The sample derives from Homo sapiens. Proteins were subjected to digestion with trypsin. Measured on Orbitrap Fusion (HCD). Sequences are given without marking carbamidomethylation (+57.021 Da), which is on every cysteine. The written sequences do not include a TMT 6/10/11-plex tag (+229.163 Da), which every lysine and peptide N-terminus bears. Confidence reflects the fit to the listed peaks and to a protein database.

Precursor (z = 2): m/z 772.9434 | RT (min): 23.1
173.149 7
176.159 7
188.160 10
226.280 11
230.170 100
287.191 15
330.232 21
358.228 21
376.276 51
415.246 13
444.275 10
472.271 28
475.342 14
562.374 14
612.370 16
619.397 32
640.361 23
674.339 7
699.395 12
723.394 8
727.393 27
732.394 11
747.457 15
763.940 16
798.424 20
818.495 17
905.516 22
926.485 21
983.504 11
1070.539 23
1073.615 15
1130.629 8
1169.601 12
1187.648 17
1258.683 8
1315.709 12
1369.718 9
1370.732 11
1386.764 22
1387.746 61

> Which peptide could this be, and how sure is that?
{"GAGGPASAQGSVK": "confident, 99%"}

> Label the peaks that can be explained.
tag ion = 230.170, y1 = 376.276, y4 = 619.397, b4 = 472.271, b7 = 727.393, b11 = 1070.539, b6 = 640.361, y7 = 905.516, a2 = 330.232, b2 = 358.228, b9 = 926.485, b8 = 798.424, y11 = 1187.648, y6 = 818.495, precursor-H2O++ = 763.940, b1 = 287.191, y5 = 747.457, y9 = 1073.615, y2 = 475.342, y3 = 562.374, b3 = 415.246, b12 = 1169.601, a7 = 699.395, b10 = 983.504, a4 = 444.275, y10 = 1130.629, y12 = 1258.683

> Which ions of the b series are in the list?
b1, b2, b3, b4, b6, b7, b8, b9, b10, b11 and b12.

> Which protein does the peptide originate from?
Mediator of RNA polymerase II transcription subunit 13 (MED13, Q9UHV7), residues 1023 to 1035.

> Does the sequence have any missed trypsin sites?
No.